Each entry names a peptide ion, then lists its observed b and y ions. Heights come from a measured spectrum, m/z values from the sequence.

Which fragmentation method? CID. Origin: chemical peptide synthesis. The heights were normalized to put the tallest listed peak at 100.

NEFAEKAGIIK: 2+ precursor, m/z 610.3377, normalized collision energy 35
244.093 [11] = b2
251.173 [2] = y5^2
260.197 [32] = y2
315.221 [6] = y6^2
373.281 [15] = y3
379.742 [3] = y7^2
391.161 [11] = b3
395.690 [3] = b7^2
415.261 [5] = y8^2
424.201 [4] = b8^2
430.302 [54] = y4
462.198 [6] = b4
480.743 [10] = b9^2
488.795 [20] = y9^2
501.340 [74] = y5
537.285 [8] = b10^2
553.316 [100] = y10^2
591.241 [25] = b5
629.434 [9] = y6
719.336 [19] = b6
758.477 [9] = y7
790.373 [11] = b7
829.514 [13] = y8
847.394 [7] = b8
960.479 [19] = b9
976.583 [8] = y9
1073.563 [26] = b10
1105.625 [1] = y10

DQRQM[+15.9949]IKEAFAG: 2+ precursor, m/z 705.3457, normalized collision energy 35
294.145 [1] = y3
400.194 [4] = b3
458.737 [3] = b7^2
494.225 [3] = y5
523.258 [7] = b8^2
528.253 [4] = b4
558.777 [7] = b9^2
583.803 [2] = y10^2
622.320 [7] = y6
632.311 [14] = b10^2
647.832 [100] = y11^2
667.830 [11] = b11^2
675.288 [9] = b5
735.404 [1] = y7
788.372 [30] = b6
916.467 [9] = b7
1045.510 [3] = b8
1116.547 [3] = b9

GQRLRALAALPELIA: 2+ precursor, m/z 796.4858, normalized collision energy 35
342.188 [2] = b3
398.251 [1] = b7^2
433.770 [2] = b8^2
455.272 [4] = b4
469.288 [4] = b9^2
525.830 [12] = b10^2
542.318 [6] = y5
569.353 [4] = y11^2
574.357 [5] = b11^2
611.374 [4] = b5
625.895 [2] = y12^2
638.878 [100] = b12^2
655.403 [3] = y6
682.411 [9] = b6
695.420 [60] = b13^2
703.946 [6] = y13^2
726.440 [2] = y7
751.962 [62] = b14^2
767.975 [4] = y14^2
866.532 [2] = b8
937.569 [3] = b9
1050.653 [8] = b10
1137.699 [2] = y11
1250.783 [4] = y12

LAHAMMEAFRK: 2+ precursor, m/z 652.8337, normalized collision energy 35
185.128 [2] = b2
262.636 [3] = b5^2
303.214 [5] = y2
322.187 [17] = b3
325.685 [2] = y5^2
328.156 [1] = b6^2
391.205 [3] = y6^2
393.224 [13] = b4
428.196 [2] = b8^2
450.282 [6] = y3
492.244 [2] = y8^2
501.730 [1] = b9^2
521.319 [16] = y4
524.265 [17] = b5
560.773 [100] = y9^2
579.781 [36] = b10^2
596.292 [29] = y10^2
781.403 [18] = y6
784.348 [15] = b7
855.385 [10] = b8
912.443 [34] = y7
983.480 [32] = y8
1002.454 [4] = b9
1120.539 [2] = y9
1158.555 [4] = b10

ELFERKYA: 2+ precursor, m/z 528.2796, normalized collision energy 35
243.134 [1] = b2
253.118 [3] = y2
407.216 [7] = y6^2
463.758 [7] = y7^2
483.756 [19] = b7^2
519.245 [100] = b4
537.314 [4] = y4
666.357 [2] = y5
803.441 [4] = b6
813.425 [6] = y6